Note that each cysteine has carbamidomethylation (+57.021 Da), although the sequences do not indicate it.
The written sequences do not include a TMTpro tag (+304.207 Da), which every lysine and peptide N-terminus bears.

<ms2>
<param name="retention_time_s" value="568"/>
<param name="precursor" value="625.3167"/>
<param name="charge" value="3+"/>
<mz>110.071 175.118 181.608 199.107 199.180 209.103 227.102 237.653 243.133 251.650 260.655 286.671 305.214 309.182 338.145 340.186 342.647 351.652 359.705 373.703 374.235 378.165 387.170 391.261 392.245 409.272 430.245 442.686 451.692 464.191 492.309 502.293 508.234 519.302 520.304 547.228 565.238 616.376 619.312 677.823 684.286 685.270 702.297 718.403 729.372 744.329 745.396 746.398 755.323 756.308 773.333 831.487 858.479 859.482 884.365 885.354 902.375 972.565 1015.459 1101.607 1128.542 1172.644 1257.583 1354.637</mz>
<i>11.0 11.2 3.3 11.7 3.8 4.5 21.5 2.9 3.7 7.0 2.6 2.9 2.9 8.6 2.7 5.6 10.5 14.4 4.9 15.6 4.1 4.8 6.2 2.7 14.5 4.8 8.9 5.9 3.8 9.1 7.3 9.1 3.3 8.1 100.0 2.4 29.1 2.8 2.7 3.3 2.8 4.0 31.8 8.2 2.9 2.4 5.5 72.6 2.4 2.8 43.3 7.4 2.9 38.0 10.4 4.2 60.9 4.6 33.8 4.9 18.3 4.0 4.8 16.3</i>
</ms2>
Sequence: SQPELIEAHTCER
Confidence in the match: firm, 99%
Not ruled out: none close
Mods: only the fixed ones | Calculated monoisotopic mass: 1872.9325 Da | Precursor mass error: -2.2 ppm | Explained intensity: 88% | Bonds covered: 11 of 12 | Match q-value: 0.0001 | Protein's organism: Homo sapiens | Measured neutral mass: 1872.928 Da | Residues whose order the peaks leave open: C11-E12
Peak labels:
110.07	immonium H
175.12	y(1)
199.11	int. PE-28
209.10	int. AH
227.10	int. PE
243.13	int. EL
305.21	whole tag
338.15	int. EAH
340.19	int. PEL
342.65	y(5)-18^2
351.65	y(5)^2
378.17	y(6)-18^2
387.17	y(6)^2
392.25	b(1)
442.69	y(7)-18^2
451.69	y(7)^2
464.19	y(3)
492.31	a(2)
502.29	b(2)-18
508.23	y(8)^2
520.30	b(2)
547.23	y(4)-18
565.24	y(4)
619.31	prec-18^3
677.82	y(11)^2
684.29	y(5)-18
685.27	y(5)-17
702.30	y(5)
718.40	a(4)
729.37	b(4)-17
746.40	b(4)
755.32	y(6)-18
756.31	y(6)-17
773.33	y(6)
831.49	a(5)
859.48	b(5)
884.37	y(7)-18
885.35	y(7)-17
902.38	y(7)
972.57	b(6)
1015.46	y(8)
1101.61	b(7)
1128.54	y(9)
1172.64	b(8)
1257.58	y(10)
1354.64	y(11)

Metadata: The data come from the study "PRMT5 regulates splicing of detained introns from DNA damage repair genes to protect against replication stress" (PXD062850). The sample was taken from Homo sapiens. The study asks why Merkel cell carcinoma cells are sensitive to PRMT5 inhibition. Cells were treated with a PRMT5 inhibitor for 4, 8 or 12 days and profiled by multiplexed TMT proteomics, alongside CRISPR screening and transcriptome analysis of detained intron splicing. Recorded for this sample: material: Merkel cell carcinoma cells. The sample was digested using trypsin. Tandem mass spectra were obtained on Orbitrap Eclipse by means of HCD fragmentation.